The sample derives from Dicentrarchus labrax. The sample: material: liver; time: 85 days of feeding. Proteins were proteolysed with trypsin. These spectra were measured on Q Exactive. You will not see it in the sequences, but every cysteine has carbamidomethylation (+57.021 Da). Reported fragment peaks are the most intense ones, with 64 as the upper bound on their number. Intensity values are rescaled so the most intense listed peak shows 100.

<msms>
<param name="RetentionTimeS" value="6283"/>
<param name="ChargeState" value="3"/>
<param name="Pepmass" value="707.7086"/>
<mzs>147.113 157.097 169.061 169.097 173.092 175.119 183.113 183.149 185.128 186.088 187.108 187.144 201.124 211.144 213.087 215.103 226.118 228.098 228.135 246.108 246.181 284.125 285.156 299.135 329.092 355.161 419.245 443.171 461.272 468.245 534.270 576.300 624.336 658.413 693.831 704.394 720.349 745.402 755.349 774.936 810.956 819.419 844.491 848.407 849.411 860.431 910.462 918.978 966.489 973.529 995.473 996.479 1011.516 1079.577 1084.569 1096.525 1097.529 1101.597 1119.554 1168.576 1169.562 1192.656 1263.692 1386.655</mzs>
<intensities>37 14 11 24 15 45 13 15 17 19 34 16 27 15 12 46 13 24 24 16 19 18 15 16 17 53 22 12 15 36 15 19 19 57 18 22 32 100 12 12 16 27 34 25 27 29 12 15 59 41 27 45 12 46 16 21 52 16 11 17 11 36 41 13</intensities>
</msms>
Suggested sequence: VGQGCATALALLFDKDQSVK
ID confidence: 99%
Modified residues: only the fixed ones
Theoretical neutral mass: 2120.0936 Da
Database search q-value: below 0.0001
Precursor neutral mass: 2120.104 Da
Order not fixed by the main ion series: G4-A6, T7-L9, Q17-S18
Fragment ions: y1 at 147.113, b2 at 157.097, y2 at 246.181, b3 at 285.156, y4 at 461.272, y5 at 576.300, y6 at 704.394, y14²⁺ at 774.936, y7 at 819.419, y17-NH3²⁺ at 910.462, y17²⁺ at 918.978, y8 at 966.489, y19²⁺ at 1011.516, y9 at 1079.577, y10 at 1192.656, y11 at 1263.692
Probably co-isolated: SGTATFQWDIMR, charge 2, m/z 706.83; its peaks: y1 at 175.119, b3 at 246.108, y3 at 419.245, y4 at 534.270, y5 at 720.349, y6 at 848.407, y7 at 995.473, y8 at 1096.525